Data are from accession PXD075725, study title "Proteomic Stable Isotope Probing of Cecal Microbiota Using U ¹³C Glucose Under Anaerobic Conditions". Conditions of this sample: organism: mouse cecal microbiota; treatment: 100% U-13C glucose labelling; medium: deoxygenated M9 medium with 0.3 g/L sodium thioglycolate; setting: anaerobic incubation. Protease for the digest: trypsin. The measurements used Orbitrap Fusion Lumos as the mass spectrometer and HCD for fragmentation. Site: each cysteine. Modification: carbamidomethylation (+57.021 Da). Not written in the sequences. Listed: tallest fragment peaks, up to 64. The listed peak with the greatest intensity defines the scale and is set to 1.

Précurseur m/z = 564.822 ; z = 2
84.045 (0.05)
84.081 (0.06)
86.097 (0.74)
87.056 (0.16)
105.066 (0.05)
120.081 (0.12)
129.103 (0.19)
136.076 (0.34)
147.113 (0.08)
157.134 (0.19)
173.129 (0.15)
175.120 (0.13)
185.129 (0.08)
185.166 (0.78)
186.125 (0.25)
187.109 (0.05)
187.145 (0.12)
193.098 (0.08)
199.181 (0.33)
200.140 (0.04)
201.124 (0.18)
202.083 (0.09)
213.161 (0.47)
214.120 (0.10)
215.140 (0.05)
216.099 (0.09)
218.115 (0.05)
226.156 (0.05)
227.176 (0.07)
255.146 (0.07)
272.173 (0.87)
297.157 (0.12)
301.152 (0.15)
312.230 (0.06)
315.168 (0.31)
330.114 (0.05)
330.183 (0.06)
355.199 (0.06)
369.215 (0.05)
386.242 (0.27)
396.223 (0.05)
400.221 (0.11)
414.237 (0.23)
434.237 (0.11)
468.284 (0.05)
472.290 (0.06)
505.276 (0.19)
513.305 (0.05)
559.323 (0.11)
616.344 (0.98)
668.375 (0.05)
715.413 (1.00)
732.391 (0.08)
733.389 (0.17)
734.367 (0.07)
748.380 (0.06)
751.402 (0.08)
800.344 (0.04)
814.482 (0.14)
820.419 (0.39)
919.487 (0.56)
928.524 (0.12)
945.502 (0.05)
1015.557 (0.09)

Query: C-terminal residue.
Residue: arginine (R).

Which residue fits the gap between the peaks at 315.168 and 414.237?
Subtraction gives 99.069, which matches the residue mass of valine (V) (99.068).

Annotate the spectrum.
y1 +R 175.120 | y2 +P 272.173 | y4 +SI 472.290 | y5 +S 559.323 | y6 +G 616.344 | y7 +V 715.413 | y8 +V 814.482 | y9 +N 928.524 | y10 +S 1015.557 | b2 +IS 201.124 | b3 +N 315.168 | b4 +V 414.237 | b5 +V 513.305 | y2-NH3 255.146 | b3-H2O 297.157 | b4-H2O 396.223 | a2 173.129 | a4 386.242 | int NV-CO 186.125 | int SN 202.083 | int NV 214.120 | int SNV 301.152 | int SNVV 400.221 | Imm-L/I 86.097 | Imm-N 87.056

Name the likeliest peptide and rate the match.
ISNVVGSSIPR
Estimated probability: 99%

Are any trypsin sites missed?
It has none.

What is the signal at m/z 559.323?
The peak at m/z 559.323 is assigned to y5, which represents the last 5 residues (SSIPR), charge 1+.

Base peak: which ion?
The ion y7 gives the peak at m/z 715.413; it corresponds to the last 7 residues (VGSSIPR), charge 1+.